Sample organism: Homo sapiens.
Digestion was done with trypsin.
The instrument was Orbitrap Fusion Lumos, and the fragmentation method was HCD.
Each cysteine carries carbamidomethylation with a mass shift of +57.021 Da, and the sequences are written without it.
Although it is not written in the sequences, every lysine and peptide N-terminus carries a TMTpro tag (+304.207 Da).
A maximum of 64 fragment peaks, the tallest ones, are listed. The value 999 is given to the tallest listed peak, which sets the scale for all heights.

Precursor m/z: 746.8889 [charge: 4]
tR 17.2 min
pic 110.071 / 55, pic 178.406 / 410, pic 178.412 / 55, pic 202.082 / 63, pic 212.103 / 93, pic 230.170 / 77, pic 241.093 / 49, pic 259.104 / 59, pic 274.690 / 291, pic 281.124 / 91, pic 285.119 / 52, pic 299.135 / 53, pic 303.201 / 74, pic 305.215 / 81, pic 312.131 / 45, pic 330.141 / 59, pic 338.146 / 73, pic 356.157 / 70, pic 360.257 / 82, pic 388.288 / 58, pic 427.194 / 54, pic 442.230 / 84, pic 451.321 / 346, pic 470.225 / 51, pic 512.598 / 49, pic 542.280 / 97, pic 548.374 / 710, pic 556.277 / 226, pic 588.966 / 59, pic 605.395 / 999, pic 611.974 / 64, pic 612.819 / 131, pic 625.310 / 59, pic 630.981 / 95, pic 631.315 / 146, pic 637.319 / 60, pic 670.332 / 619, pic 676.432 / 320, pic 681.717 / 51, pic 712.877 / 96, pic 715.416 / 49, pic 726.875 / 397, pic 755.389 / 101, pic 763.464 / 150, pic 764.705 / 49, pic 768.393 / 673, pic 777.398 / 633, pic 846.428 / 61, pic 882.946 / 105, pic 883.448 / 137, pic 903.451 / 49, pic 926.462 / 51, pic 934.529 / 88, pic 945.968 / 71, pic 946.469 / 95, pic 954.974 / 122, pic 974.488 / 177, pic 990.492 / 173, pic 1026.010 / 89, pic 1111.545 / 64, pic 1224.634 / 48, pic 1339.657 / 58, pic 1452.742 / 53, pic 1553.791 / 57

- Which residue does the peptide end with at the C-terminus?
  K, that is, lysine.

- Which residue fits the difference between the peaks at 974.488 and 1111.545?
  Gap 137.057: histidine (H), residue mass 137.059.

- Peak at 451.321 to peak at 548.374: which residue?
  The separation is 97.053, consistent with proline (P) at residue mass 97.053.

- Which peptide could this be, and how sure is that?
  SHTSEGAHLDITPNSGAAGNSAGPK
Certainty: 99%

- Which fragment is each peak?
  110.071 H immonium, 202.082 int. NS, 212.103 int. PN, 241.093 int. NSG-H2O, 259.104 int. NSG, 274.690 y2++, 281.124 int. PNS-H2O, 299.135 int. PNS, 303.201 y3++, 305.215 tag ion, 330.141 int. NSGA, 356.157 int. PNSG, 427.194 int. PNSGA, 451.321 y1, 548.374 y2, 556.277 b8++, 588.966 b14+++, 605.395 y3, 612.819 b9++, 670.332 b10++, 676.432 y4, 726.875 b11++, 763.464 y5, 768.393 b12-H2O++, 777.398 b12++, 846.428 b5, 882.946 b14++, 883.448 b14++ M+1, 903.451 b6, 926.462 b15++, 934.529 y7, 945.968 b16-H2O++, 946.469 b16-H2O++ M+1, 954.974 b16++, 974.488 b7, 990.492 b17++, 1026.010 b18++, 1111.545 b8, 1224.634 b9, 1339.657 b10, 1452.742 b11, 1553.791 b12

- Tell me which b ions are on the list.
  b5, b6, b7, b8, b9, b10, b11, b12, b14, b15, b16, b17 and b18.

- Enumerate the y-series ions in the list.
  y1, y2, y3, y4, y5 and y7.

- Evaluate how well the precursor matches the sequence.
  Error +0.7 ppm vs. calculated m/z 746.8884.